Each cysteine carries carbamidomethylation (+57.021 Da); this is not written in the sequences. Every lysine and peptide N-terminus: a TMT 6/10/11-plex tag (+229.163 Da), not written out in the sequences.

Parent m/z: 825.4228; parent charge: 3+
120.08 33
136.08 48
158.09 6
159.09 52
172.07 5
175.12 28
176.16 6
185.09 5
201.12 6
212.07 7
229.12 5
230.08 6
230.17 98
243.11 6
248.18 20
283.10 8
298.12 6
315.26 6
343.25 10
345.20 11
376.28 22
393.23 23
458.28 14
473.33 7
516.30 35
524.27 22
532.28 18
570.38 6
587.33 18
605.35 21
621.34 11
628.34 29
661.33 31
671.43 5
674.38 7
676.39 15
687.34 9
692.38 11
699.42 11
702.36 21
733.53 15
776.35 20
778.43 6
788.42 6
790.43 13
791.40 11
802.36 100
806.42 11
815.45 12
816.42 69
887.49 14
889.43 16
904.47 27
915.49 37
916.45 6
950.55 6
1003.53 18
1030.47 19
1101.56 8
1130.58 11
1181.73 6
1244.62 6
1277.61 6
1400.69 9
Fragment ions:
230.17  tag ion
136.08  Y immonium
120.08  F immonium
628.34  y6
175.12  y1
605.35  b3
587.33  b3-H2O
676.39  b4
458.28  b2
790.43  b5
791.40  y7
345.20  b1
1277.61  y13-CH4SO
158.09  y1-NH3
Call: DLFANIVMSGGTTM(ox)YPGIADR
Conf.: 40%
Could also be: DLFANIVM(ox)SGGTTMYPGIADR (35%)
Too few site-determining ions to place the modification firmly.

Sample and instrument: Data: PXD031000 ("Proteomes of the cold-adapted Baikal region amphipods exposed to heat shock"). Recorded for this sample: organism: Gammarus lacustris; material: whole body; mixed conditions: heat shock (24.6 °C, 24 h), control 6 °C before and after exposition, pooled reference. Protein digestion was performed with trypsin. Acquisition was done on Q Exactive. Multiply charged fragments may be listed at their singly charged m/z, since the data were charge-deconvoluted.